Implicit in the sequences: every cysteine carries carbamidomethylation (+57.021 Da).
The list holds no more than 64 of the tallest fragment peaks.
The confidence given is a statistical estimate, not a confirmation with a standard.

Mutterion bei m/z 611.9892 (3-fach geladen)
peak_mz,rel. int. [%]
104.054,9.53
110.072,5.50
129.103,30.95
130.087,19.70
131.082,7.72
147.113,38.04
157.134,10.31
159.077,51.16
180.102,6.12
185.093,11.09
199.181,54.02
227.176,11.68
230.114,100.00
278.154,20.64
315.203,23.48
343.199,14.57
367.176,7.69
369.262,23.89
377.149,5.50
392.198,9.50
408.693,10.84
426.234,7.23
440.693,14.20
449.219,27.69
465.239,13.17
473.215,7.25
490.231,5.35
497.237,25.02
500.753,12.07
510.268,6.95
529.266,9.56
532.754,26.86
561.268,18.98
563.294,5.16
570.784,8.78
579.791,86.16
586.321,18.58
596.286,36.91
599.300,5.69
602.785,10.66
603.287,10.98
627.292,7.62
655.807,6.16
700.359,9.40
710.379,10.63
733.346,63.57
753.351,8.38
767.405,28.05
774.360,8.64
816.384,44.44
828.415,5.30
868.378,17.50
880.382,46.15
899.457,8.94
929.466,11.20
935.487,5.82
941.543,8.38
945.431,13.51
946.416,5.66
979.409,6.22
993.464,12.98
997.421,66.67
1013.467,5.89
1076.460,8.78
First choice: RVIPEDGPAAQNPENVK
Confidence: confident
Could also be: none close
Mass error: +4.2 ppm | Explained intensity: 22% | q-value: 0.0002 | Termini: one end was not made by the enzyme
Marked peaks: [(129.103, "y1-18"), (130.087, "y1-17"), (147.113, "y1"), (343.199, "y3-17"), (369.262, "b3"), (586.321, "y5"), (700.359, "y6"), (710.379, "b6"), (733.346, "y14(2+)"), (767.405, "b7"), (828.415, "y7"), (899.457, "y8"), (935.487, "b9")]

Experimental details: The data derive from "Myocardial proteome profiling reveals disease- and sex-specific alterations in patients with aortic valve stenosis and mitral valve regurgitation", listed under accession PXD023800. This sample is of Homo sapiens origin. The sample: run type: pooled QC; method: Q Exactive HF-X, label-free data-dependent acquisition, unfractionated. Digestion: trypsin. Which fragmentation method? HCD.